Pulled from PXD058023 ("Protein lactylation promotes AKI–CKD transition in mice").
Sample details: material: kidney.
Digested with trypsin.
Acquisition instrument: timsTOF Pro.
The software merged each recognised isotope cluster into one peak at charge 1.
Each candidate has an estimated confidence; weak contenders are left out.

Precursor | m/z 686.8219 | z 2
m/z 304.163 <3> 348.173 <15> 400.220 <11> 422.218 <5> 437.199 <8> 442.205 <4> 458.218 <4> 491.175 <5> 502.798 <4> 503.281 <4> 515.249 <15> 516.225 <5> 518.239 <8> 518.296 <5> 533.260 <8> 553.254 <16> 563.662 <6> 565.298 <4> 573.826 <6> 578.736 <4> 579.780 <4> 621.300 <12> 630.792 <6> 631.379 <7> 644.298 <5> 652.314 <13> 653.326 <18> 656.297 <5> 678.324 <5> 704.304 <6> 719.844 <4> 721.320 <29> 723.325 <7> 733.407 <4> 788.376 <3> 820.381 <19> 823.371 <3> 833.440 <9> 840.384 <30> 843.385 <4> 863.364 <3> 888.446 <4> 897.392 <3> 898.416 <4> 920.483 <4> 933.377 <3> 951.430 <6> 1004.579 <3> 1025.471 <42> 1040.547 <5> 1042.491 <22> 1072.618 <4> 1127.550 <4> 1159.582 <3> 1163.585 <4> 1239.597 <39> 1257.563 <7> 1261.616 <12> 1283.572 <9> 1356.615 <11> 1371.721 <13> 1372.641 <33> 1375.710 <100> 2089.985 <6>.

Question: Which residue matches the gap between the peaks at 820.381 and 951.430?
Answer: They sit 131.049 apart, and that matches methionine (M) (residue mass 131.040).

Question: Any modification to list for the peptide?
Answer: Yes, it carries hydroxyisobutyrylation on K11.

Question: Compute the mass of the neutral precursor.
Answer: Subtract 1.00728 from the m/z and multiply the result by 2: 1371.629 Da.

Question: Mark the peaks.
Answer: 348.173 [y2], 533.260 [y4], 721.320 [y6], 820.381 [y7], 951.430 [y8], 422.218 [b4], 553.254 [b5], 652.314 [b6], 840.384 [b8], 897.392 [b9], 1025.471 [b10], 1239.597 [b11], 458.218 [y3-H2O], 515.249 [y4-H2O], 516.225 [y4-NH3], 704.304 [y6-NH3], 823.371 [b8-NH3], 1372.641 [precursor], 400.220 [int GQK(+86.04)]

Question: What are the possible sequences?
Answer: HQGVMVGMGQK(+86.04)D
How sure: probable, 90%